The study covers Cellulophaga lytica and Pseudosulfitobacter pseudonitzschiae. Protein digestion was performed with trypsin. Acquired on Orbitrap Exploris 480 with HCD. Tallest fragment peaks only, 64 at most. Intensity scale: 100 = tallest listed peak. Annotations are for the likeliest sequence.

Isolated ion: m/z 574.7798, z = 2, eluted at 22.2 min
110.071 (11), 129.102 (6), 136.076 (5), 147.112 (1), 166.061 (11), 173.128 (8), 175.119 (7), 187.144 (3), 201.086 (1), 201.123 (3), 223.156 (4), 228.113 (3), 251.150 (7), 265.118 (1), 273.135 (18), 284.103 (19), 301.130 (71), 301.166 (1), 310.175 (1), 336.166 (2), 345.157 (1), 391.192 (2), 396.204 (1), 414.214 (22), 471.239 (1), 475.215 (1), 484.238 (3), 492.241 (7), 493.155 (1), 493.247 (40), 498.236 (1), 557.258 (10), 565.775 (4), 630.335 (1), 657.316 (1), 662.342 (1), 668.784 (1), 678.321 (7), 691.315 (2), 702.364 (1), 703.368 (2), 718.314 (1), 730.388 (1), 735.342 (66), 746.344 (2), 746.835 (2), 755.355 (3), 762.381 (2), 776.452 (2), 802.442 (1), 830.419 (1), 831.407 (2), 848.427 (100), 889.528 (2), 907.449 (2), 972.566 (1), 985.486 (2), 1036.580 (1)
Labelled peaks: 175.119 (y1), 391.192 (y3), 492.241 (y4), 678.321 (y5), 735.342 (y6), 848.427 (y7), 985.486 (y8), 493.247 (y8++), 301.130 (b2), 414.214 (b3), 471.239 (b4), 657.316 (b5), 475.215 (y4-NH3), 718.314 (y6-NH3), 830.419 (y7-H2O), 831.407 (y7-NH3), 484.238 (y8-H2O++), 396.204 (b3-H2O), 273.135 (a2), 565.775 (p-H2O++), 223.156 (HL-CO internal), 251.150 (HL internal), 345.157 (GWT internal), 110.071 (imm H), 136.076 (imm Y)
Top hit: YHLGWTSER - 0.99
Calculated monoisotopic mass: 1147.5411 Da; Precursor mass error: +3.5 ppm; Share of listed intensity explained: 79%; Taxon: Cellulophaga lytica; Precursor neutral mass: 1147.545 Da; Stretches of unproven order: S7-E8